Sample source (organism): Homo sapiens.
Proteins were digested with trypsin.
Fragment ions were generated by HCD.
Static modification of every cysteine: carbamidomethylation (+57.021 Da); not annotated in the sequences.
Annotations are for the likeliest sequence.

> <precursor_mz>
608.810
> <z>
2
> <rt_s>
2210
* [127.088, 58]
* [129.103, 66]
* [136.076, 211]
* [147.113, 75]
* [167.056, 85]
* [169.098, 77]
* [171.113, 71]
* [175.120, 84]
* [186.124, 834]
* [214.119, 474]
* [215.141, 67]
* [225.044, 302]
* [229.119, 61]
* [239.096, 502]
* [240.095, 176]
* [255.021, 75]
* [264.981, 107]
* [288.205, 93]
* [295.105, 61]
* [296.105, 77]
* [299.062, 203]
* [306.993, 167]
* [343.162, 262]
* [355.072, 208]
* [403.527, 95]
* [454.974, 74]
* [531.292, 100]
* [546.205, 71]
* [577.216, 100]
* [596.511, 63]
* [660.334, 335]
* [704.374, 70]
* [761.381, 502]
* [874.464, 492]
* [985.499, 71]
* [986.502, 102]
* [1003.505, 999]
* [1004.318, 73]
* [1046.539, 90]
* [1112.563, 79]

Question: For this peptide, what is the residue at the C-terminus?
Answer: Arginine, symbol R.

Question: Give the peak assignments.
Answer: y_1 at 175.120, a_2 at 186.124, b_2 at 214.119, internal LT at 215.141, internal VQ[+0.9840] at 229.119, y_2 at 288.205, b_3 at 343.162, y_4 at 531.292, y_5 at 660.334, y_6 at 761.381, y_7 at 874.464, y_8-H2O at 985.499, y_8 at 1003.505

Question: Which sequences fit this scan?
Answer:
1. NVQ[+0.9840]LTENEIR (0.90)

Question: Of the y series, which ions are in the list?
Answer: y1, y2, y4, y5, y6, y7 and y8.

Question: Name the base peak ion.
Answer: Identity of m/z 1003.505: y_8 - the last 8 residues (QLTENEIR), charge 1+.